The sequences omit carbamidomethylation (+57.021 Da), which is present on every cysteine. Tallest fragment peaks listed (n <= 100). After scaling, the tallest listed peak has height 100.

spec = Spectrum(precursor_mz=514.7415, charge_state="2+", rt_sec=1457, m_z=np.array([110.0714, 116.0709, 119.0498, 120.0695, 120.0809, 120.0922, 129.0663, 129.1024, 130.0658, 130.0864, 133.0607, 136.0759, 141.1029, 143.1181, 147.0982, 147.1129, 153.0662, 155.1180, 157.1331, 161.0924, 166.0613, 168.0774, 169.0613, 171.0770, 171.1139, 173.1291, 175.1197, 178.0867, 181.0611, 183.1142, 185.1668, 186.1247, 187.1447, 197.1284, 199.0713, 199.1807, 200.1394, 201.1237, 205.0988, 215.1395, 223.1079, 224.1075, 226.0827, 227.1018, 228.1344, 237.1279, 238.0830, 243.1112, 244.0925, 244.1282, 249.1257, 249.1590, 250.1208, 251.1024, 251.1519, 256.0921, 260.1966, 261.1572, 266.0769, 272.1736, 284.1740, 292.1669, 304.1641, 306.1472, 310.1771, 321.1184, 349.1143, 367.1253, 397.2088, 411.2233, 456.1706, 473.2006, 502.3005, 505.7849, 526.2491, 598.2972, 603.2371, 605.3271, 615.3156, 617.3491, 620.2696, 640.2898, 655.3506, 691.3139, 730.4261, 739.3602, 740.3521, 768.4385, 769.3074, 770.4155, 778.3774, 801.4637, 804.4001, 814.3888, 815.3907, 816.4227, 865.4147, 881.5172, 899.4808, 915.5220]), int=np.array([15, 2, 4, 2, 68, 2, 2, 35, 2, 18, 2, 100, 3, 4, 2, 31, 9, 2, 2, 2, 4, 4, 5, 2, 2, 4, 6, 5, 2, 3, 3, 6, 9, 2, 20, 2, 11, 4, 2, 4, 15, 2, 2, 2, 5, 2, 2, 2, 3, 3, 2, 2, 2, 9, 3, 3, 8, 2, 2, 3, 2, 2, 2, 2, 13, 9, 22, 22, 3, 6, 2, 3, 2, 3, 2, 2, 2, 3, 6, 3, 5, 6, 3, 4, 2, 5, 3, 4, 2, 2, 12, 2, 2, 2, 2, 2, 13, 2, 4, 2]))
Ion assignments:
- 147.1129: y1 +K
- 310.1771: y2 +Y
- 411.2233: y3 +T
- 615.3156: y5 +GF
- 778.3774: y6 +Y
- 865.4147: y7 +S
- 251.1024: b2 +YS
- 129.1024: y1-H2O
- 130.0864: y1-NH3
- 292.1669: y2-H2O
- 223.1079: a2
- 205.0988: internal-GF
- 249.1257: internal-FT
- 306.1472: internal-GFT
- 120.0809: Imm-F
- 136.0759: Imm-Y
Possible peptides:
- YSYGFTYK, 99%
Explained intensity: 50%; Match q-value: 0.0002; Measured neutral mass: 1027.468 Da

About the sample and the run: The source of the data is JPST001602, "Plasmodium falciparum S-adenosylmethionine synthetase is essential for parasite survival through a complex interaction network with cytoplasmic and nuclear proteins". Experimental condition: organism: Plasmodium falciparum; strain: NF54; extract: streptavidin pull-down of biotinylated proteins; method: nanoLC-MS/MS Orbitrap Exploris 480 DDA positive mode. Digestion: trypsin. Dissociation method: HCD.